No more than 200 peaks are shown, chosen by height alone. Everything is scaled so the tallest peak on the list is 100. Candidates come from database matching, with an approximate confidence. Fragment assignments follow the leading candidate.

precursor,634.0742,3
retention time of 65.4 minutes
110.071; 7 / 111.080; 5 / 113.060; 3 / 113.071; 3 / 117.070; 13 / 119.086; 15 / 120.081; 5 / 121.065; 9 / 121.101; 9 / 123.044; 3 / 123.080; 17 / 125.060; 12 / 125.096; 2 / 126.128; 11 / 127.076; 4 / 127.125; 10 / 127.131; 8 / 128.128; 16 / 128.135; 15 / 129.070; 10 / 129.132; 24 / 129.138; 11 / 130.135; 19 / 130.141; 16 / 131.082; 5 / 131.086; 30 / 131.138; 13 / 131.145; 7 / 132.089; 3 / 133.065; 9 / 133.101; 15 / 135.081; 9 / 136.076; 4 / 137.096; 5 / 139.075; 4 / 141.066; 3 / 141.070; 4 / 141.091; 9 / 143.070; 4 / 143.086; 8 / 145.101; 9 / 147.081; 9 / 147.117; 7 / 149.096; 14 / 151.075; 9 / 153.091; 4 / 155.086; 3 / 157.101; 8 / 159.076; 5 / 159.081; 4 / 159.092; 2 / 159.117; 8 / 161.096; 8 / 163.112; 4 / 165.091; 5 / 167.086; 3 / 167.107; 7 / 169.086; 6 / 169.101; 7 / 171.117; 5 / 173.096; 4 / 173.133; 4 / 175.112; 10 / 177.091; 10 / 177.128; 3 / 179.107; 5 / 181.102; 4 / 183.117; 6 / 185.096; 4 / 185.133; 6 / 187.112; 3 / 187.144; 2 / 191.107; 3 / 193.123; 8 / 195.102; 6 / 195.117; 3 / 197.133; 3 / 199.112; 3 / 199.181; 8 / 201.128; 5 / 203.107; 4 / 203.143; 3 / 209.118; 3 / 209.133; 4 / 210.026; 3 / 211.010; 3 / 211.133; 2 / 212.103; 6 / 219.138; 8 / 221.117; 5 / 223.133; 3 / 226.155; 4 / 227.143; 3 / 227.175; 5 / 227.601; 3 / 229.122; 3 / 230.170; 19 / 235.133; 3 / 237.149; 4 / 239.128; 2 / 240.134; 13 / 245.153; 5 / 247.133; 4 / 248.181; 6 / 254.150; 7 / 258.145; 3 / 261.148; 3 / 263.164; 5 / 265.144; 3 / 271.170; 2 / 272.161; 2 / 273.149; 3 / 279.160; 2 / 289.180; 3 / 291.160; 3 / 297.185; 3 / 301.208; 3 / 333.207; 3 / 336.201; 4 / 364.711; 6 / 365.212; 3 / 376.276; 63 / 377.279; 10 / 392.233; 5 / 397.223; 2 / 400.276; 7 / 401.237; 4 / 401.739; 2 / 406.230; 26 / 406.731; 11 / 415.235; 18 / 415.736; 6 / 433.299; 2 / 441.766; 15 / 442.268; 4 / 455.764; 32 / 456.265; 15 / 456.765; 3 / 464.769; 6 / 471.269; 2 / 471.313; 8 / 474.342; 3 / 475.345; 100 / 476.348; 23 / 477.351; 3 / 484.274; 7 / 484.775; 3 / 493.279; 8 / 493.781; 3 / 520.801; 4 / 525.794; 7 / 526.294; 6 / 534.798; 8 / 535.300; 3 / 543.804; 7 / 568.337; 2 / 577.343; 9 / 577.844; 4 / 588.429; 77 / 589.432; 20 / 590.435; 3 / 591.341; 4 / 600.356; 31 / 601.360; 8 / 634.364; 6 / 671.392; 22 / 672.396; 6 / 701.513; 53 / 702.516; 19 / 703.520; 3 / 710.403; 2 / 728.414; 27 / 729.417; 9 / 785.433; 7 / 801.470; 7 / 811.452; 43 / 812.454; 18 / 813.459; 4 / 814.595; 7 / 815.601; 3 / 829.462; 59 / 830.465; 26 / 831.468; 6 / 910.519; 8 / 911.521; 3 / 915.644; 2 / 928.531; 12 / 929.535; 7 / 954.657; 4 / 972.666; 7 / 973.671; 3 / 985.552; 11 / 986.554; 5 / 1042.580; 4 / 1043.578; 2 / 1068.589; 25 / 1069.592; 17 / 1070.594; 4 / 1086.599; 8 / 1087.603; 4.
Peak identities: 376.276 y1+, 475.345 y2+, 588.429 y3+, 701.513 y4+, 814.595 y5+, 915.644 y6+, 972.666 y7+, 301.208 b1+, 400.276 b2+, 471.313 b3+, 600.356 b4+, 671.392 b5+, 728.414 b6+, 829.462 b7+, 928.531 b8+, 985.552 b9+, 1086.599 b10+, 954.657 y7-H2O+, 710.403 b6-H2O+, 811.452 b7-H2O+, 910.519 b8-H2O+, 1068.589 b10-H2O+, 801.470 a7+, 131.082 internal GT-CO, 141.066 internal GT-H2O, 159.076 internal GT, 199.181 internal LL-CO, 227.175 internal LL, 240.134 internal GTV-H2O, 254.150 internal GTL-H2O, 258.145 internal GTV, 272.161 internal GTL, 230.170 intact tag, 126.128 reporter, 127.125 reporter, 127.131 reporter, 128.128 reporter, 128.135 reporter, 129.132 reporter, 129.138 reporter, 130.135 reporter, 130.141 reporter, 131.138 reporter, 131.145 reporter, 377.279 y1+ M+1, 476.348 y2+ M+1, 477.351 y2+ M+2, 589.432 y3+ M+1, 590.435 y3+ M+2, 601.360 b4+ M+1, 672.396 b5+ M+1, 702.516 y4+ M+1, 703.520 y4+ M+2, 729.417 b6+ M+1, 812.454 b7-H2O+ M+1, 813.459 b7-H2O+ M+2, 815.601 y5+ M+1, 830.465 b7+ M+1, 831.468 b7+ M+2, 911.521 b8-H2O+ M+1, 929.535 b8+ M+1, 973.671 y7+ M+1, 986.554 b9+ M+1, 1069.592 b10-H2O+ M+1, 1070.594 b10-H2O+ M+2, 1087.603 b10+ M+1
Interpretation: (+229.16)-AVAQ(+0.98)AGTVGTLLIVK(+229.16)
Match confidence: firm
Modified residues: a TMT 6/10/11-plex tag on the N-terminus, deamidation on Q4 and a TMT 6/10/11-plex tag on K15 | Precursor mass error: +10.4 ppm | Explained intensity: 55% | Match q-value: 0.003 | Protein: Triokinase/FMN cyclase (Tkfc, Q8VC30) | Taxon: Mus musculus | Neutral mass: 1899.201 Da | Residues whose order the peaks leave open: none

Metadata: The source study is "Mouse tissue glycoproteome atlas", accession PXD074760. Sample: Mus musculus. RIPA lysis, acetone precipitation, reduction/alkylation, trypsin digestion, TMT11plex labelling per tissue (5 male, 5 female, pooled reference), ZIC-HILIC glycopeptide enrichment; nanoLC on Aurora column, Orbitrap Exploris 240, positive DDA, stepped HCD for glycopeptides. The sample: strain: C57BL/6N; material: small intestine; extract: glycopeptide enriched (ZIC-HILIC); sex: 5 male and 5 female mice plus pooled reference in one TMT set. The peptides come from proteins digested with trypsin. Fragmentation was carried out by HCD, with Orbitrap Exploris 240 as the instrument.